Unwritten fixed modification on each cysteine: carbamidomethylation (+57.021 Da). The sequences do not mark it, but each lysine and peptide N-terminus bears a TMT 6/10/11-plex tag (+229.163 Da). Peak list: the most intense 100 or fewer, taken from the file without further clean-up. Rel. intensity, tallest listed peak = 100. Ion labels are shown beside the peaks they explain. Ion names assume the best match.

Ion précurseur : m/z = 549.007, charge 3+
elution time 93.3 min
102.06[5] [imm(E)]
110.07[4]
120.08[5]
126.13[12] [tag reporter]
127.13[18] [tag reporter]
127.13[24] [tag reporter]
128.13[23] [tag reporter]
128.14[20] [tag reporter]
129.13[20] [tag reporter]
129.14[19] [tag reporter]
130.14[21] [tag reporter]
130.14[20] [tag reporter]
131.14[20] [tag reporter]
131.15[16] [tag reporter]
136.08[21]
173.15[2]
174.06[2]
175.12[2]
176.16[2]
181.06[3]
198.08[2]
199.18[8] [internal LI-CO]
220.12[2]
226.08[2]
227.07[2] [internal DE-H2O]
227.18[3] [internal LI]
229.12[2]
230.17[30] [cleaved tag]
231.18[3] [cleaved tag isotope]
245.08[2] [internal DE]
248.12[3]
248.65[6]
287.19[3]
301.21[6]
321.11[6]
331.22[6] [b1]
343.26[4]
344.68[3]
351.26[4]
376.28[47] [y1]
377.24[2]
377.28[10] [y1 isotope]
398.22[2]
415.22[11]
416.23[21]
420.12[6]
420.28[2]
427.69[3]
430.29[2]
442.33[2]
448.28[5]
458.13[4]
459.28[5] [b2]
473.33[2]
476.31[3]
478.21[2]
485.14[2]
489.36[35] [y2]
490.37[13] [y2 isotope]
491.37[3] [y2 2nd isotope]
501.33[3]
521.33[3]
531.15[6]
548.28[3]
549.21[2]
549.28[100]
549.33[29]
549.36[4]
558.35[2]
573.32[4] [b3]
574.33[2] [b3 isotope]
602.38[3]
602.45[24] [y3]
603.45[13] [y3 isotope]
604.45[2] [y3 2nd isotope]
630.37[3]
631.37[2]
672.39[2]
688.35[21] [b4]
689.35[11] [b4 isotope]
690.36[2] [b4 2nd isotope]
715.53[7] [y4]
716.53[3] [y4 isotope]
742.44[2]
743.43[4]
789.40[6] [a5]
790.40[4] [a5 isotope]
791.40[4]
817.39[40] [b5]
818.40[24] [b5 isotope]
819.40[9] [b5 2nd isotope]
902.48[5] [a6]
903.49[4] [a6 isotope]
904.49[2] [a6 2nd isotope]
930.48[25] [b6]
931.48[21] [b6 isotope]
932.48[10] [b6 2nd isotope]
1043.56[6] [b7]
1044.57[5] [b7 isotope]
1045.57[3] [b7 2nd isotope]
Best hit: TQNDELIIIK (prob. 99%)
Mods: only the fixed ones
Theoretical neutral mass: 1643.9864 Da
Share of listed intensity explained: 66%
Cleavages seen: 9 of 9
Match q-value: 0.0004
Protein match: Uncharacterized protein (Dhaf_0982, B8FYF5)
Taxon: Desulfitobacterium hafniense
Order not shown by the fragments: none

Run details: In terms of species, the sample is from Desulfitobacterium hafniense DCB-2. Conditions of this sample: strain: DCB-2; material: cells; extract: OFF-Gel peptide fraction; fraction: 02. Digestion of the proteins employed trypsin. Mass spectrometer Orbitrap Fusion Lumos, fragmentation HCD.